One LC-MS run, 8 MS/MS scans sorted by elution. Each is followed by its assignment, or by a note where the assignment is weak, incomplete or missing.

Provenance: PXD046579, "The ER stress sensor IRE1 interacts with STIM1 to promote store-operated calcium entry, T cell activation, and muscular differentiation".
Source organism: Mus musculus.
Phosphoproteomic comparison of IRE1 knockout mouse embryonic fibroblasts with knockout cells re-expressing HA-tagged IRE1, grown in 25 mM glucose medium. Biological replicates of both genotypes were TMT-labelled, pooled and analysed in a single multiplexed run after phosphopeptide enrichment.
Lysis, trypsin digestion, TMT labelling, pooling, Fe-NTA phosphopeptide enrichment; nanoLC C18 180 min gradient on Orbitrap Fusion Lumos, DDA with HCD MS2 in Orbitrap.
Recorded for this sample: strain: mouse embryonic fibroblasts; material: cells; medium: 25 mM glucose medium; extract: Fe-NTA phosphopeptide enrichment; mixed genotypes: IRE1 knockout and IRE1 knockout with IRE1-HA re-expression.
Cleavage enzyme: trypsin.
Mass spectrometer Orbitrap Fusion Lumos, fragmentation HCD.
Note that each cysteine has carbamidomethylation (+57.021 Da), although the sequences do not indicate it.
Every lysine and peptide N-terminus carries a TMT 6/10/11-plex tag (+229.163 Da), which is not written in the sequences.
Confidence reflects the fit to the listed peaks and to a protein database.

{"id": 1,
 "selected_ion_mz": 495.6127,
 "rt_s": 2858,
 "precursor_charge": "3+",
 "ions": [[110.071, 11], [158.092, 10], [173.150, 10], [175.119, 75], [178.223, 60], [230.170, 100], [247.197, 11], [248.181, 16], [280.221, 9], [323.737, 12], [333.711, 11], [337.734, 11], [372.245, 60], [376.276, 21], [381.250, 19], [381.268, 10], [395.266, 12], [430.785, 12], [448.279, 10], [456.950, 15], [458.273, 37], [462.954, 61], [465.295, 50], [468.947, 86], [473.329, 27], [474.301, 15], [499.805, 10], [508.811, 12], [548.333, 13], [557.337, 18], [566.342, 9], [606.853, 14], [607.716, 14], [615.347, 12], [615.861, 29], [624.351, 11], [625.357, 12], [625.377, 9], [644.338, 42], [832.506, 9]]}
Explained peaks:
158.092  y1-NH3
175.119  y1
230.170  tag ion
395.266  b3^2
430.785  b4^2
458.273  y4
462.954  parent-H3PO4^3
465.295  b5-H3PO4^2
557.337  b7-H3PO4^2
Best hit: KTTAS(ph)PSVR - 99%
Precursor mass error: -0.2 ppm | Species: Mus musculus | Precursor neutral mass: 1483.816 Da

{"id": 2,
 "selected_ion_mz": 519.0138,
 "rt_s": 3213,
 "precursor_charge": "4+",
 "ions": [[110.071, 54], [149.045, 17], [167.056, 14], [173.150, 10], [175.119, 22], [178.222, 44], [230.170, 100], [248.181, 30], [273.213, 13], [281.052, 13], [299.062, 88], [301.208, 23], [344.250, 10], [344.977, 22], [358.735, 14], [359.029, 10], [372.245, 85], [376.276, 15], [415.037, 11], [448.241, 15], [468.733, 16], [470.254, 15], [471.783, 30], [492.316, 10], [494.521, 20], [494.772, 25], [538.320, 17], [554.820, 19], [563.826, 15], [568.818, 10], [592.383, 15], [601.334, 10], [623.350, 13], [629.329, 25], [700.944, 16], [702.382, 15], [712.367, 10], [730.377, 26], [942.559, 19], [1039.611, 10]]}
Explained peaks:
110.071  imm. H
175.119  y1
230.170  tag ion
273.213  a1
301.208  b1
344.250  a2
358.735  y4^2
372.245  b2
468.733  b7-H3PO4^2
471.783  y6^2
494.521  parent-H3PO4^4
494.772  parent-H3PO4^4 isotope
554.820  y8-H3PO4^2
601.334  a4
623.350  y9-H3PO4^2
629.329  b4
702.382  a5
712.367  b5-H2O
730.377  b5
942.559  y6
1039.611  y7
Best hit: AAPCTHS(ph)PPEKPSR - 99%
Precursor mass error: -0.9 ppm | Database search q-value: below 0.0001 | Species: Mus musculus | Precursor neutral mass: 2072.026 Da

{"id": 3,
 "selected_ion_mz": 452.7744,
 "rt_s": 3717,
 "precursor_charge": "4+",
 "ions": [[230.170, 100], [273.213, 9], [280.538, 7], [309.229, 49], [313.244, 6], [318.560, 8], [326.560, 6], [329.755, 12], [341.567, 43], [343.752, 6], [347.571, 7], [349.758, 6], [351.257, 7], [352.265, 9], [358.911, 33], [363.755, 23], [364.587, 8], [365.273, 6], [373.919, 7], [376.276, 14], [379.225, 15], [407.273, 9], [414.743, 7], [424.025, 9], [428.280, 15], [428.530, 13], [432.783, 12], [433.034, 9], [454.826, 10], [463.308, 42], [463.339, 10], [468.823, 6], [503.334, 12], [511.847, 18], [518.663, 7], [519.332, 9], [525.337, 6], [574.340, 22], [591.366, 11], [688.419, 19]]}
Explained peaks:
230.170  tag ion
318.560  b4^3
363.755  b2-NH3^2
376.276  y1
379.225  y5-H3PO4^2
428.280  parent-H3PO4^4
428.530  parent-H3PO4^4 isotope
463.308  y2
468.823  b4-NH3^2
511.847  b5-H3PO4^2
574.340  y3-NH3
591.366  y3
688.419  y4
Best hit: KRPLS(ph)PQSK - 99%
Precursor mass error: -0.3 ppm | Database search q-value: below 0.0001 | Species: Mus musculus | Precursor neutral mass: 1807.068 Da

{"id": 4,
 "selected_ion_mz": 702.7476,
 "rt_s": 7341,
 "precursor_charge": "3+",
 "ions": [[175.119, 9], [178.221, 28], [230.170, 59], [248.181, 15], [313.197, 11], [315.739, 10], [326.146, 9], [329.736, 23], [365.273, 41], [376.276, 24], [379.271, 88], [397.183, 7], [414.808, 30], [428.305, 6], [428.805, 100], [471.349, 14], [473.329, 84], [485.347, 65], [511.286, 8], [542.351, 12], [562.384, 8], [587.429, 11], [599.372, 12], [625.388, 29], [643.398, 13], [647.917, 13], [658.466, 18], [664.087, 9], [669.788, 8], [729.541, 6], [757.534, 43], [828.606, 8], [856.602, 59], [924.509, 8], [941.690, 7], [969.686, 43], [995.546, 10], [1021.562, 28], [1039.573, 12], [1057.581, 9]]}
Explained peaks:
230.170  tag ion
326.146  int. PGGN
329.736  b2^2
376.276  y1
379.271  b3^2
397.183  int. PGGNA
428.805  b4^2
473.329  y2
485.347  b5^2
542.351  y3-H3PO4
562.384  b7^2
587.429  b1
643.398  y4-H3PO4
647.917  b9^2
658.466  b2
729.541  a3
757.534  b3
828.606  a4
856.602  b4
941.690  a5
969.686  b5
1039.573  y9-H3PO4
Best hit: KAVVLPGGNATS(ph)PK - 95%
Precursor mass error: -0.4 ppm | Species: Mus musculus | Precursor neutral mass: 2105.221 Da

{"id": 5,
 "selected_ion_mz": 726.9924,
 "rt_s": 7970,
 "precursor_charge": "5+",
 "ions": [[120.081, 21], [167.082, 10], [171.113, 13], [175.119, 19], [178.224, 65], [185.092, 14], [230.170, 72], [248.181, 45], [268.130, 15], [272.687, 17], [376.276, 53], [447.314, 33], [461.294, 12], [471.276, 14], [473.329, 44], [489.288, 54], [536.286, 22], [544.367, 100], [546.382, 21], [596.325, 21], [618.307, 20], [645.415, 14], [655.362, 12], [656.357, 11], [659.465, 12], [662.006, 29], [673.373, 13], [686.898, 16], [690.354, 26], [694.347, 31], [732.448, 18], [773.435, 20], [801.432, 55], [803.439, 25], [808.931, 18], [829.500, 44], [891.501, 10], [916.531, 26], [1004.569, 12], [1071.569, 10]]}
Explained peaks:
167.082  int. PS-H2O
171.113  int. GI
185.092  int. PS
230.170  tag ion
272.687  y3^2
376.276  y1
447.314  y2
461.294  a3
471.276  b3-H2O
489.288  b3
544.367  y3
645.415  y4
655.362  b5-H2O
673.373  b5
732.448  y5
773.435  a6
801.432  b6
829.500  y6
916.531  y7
1004.569  b17-H3PO4^2
1071.569  b9
Best hit: ASTPSQVNGITGAKS(ph)PAPSNPTLSPSTPAK - 70%; ASTPSQVNGIT(ph)GAKSPAPSNPTLSPSTPAK - 10%
Species: Mus musculus | Precursor neutral mass: 3629.926 Da

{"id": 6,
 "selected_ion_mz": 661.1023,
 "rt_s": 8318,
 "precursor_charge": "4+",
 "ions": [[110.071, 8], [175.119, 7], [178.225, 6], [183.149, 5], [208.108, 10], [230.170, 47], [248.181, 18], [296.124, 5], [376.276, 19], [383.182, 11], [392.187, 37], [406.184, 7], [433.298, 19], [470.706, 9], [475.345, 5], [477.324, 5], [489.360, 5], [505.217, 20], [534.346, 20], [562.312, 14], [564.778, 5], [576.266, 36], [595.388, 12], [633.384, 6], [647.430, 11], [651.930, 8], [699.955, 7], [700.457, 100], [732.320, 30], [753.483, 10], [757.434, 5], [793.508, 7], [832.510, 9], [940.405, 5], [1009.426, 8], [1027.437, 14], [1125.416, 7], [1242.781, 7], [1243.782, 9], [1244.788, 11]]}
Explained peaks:
230.170  tag ion
376.276  y1
433.298  y2
534.346  y3
576.266  b3
595.388  y7^2
647.430  y4
651.930  y8^2
700.457  y9^2
732.320  b5-H3PO4
753.483  int. PLKGQ
793.508  y11^2
832.510  y6
1125.416  b8-H2O
Best hit: ACDSS(ph)PESVPLKGQITGK - 85%; ACDS(ph)SPESVPLKGQITGK - 10%
Precursor mass error: -0.1 ppm | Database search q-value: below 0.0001 | Species: Mus musculus | Precursor neutral mass: 2640.380 Da

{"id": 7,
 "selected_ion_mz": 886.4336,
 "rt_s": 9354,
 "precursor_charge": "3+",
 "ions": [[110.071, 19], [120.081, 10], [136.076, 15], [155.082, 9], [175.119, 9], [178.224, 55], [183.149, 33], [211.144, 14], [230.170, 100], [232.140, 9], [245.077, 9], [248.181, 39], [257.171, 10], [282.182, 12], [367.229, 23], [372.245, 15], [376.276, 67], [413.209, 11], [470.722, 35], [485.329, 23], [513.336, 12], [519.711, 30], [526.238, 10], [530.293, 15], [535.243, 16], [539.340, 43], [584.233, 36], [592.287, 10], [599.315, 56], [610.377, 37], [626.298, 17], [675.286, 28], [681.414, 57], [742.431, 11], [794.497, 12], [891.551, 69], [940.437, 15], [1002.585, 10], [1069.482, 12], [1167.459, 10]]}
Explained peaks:
110.071  imm. H
136.076  imm. Y
183.149  int. PI-CO
211.144  int. PI
230.170  tag ion
245.077  int. ED
282.182  int. PIA
367.229  b1
376.276  y1
413.209  b5-H3PO4^2
470.722  b6-H3PO4^2
519.711  b6^2
530.293  b2
535.243  b7-H3PO4^2
539.340  y2
584.233  b7^2
599.315  b3-H3PO4
610.377  y3
675.286  b9-H2O^2
681.414  y4
794.497  y5
891.551  y6
940.437  b6-H3PO4
1002.585  y7-NH3
1069.482  b7-H3PO4
1167.459  b7
Best hit: HYS(ph)PEDELSAEAQPIAAYK - 99%
Precursor mass error: -1.4 ppm | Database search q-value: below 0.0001 | Precursor neutral mass: 2656.279 Da

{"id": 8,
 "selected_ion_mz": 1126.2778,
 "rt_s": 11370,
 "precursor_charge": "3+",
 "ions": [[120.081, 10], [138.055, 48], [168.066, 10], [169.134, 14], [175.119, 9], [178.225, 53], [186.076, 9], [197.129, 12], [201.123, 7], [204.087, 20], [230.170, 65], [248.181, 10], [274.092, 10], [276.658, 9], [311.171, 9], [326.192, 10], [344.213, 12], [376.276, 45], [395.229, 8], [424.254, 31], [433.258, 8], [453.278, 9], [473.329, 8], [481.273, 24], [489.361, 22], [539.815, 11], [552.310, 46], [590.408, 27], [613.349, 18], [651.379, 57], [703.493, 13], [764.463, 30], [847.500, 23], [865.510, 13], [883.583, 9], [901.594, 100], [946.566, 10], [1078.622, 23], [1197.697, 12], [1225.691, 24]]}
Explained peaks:
120.081  imm. F
169.134  int. PV-CO
197.129  int. PV
201.123  int. TV
230.170  tag ion
276.658  b3^2
326.192  b4^2
344.213  b1
376.276  y1
424.254  b6-H2O^2
433.258  b6^2
453.278  a2
481.273  b2
489.361  y2
539.815  b8^2
552.310  b3
590.408  y3
613.349  b9^2
651.379  b4
703.493  y4
764.463  b5
847.500  b6-H2O
865.510  b6
883.583  y6-H2O
901.594  y6
946.566  b7-H2O
1078.622  b8
1197.697  a9
1225.691  b9
Best hit: NHAVLTVNFPVTS(ph)LSQTDEIPTLTIK - 30%; NHAVLTVNFPVTSLS(ph)QTDEIPTLTIK - 30%; NHAVLTVNFPVTSLSQT(ph)DEIPTLTIK - 20%; NHAVLTVNFPVT(ph)SLSQTDEIPTLTIK - 15%
Species: Mus musculus | Precursor neutral mass: 3375.812 Da